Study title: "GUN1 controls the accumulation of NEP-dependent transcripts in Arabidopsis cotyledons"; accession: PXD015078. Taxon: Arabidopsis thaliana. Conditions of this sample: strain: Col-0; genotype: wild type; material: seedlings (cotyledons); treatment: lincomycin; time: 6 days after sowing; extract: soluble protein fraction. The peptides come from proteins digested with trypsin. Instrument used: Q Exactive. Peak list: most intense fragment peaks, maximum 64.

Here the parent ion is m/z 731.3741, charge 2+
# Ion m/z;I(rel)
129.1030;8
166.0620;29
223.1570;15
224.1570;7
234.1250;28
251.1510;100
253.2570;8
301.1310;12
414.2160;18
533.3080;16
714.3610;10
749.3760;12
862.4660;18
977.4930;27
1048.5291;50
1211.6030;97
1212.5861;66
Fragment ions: y5 = 533.3080, y7 = 749.3760, y8 = 862.4660, y9 = 977.4930, y10 = 1048.5291, y11 = 1211.6030, b2 = 251.1510, b3 = 414.2160, a2 = 223.1570, int HY = 301.1310
Ranked matches:
1) LHYADLTDASSLR (99%)
PTMs: none | Formula: C63H100N18O22 | Monoisotopic mass: 1460.7260 Da | Intensity explained: 70% | Bond coverage: 6 of 12 | Precursor neutral mass: 1460.734 Da | Residues the ladder does not order: L1-H2, T7-D8, A9-R13